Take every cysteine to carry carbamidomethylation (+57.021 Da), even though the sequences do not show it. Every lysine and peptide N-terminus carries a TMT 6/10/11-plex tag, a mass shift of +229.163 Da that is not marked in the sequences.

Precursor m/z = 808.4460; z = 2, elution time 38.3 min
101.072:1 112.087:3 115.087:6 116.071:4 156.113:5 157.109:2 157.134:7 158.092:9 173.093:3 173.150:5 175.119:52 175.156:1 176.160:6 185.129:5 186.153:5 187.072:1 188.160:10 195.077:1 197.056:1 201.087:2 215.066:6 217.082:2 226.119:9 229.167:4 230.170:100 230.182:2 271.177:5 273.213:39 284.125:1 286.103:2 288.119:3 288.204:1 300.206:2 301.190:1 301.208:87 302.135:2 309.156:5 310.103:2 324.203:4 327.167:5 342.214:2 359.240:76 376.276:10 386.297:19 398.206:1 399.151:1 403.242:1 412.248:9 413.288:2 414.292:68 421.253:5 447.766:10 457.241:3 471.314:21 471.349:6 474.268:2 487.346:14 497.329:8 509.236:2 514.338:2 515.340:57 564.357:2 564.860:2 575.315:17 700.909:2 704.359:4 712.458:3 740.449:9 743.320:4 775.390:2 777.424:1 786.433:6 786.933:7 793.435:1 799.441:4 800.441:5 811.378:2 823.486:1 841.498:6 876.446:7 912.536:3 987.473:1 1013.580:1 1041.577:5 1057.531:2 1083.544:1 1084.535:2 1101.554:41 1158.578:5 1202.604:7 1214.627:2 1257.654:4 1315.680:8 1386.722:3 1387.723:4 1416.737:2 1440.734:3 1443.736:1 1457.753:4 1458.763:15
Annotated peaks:
175.119: y1
288.204: y2
359.240: y3
474.268: y4
575.315: y5
704.359: y6
775.390: y7
876.446: y8
1101.554: y10
1202.604: y11
1315.680: y12
301.208: b1
414.292: b2
515.340: b3
740.449: b5
841.498: b6
912.536: b7
1041.577: b8
1257.654: b10
157.109: y1-H2O
158.092: y1-NH3
271.177: y2-NH3
342.214: y3-NH3
457.241: y4-NH3
987.473: y9-NH3
1083.544: y10-H2O
1084.535: y10-NH3
497.329: b3-H2O
823.486: b6-H2O
273.213: a1
386.297: a2
487.346: a3
712.458: a5
1013.580: a8
799.441: prec-H2O 2+
157.134: AI-CO internal
173.093: TA internal
185.129: AI internal
187.072: DA internal
201.087: AE internal
217.082: TD internal
226.119: PQ internal
284.125: TAE-H2O internal
288.119: TDA internal
302.135: TAE internal
309.156: TPQ-H2O internal
327.167: TPQ internal
398.206: PQTA internal
101.072: immonium Q
112.087: immonium R-NH3
230.170: tag ion
Top candidate: ALTPQTAETDAIR (almost certain, 99%)
Calculated mass: 1614.8780 Da
Error: -0.3 ppm
Protein match: EARP and GARP complex-interacting protein 1 (Eipr1, Q8K0G5)
Protein positions: 17-29

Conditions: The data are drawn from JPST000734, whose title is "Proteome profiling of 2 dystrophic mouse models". The biological material was derived from Mus musculus. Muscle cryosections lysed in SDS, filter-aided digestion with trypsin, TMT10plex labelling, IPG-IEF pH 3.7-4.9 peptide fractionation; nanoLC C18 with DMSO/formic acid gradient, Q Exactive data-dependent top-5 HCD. Protease for the digest: trypsin. The instrument was Q Exactive, and the fragmentation method was HCD.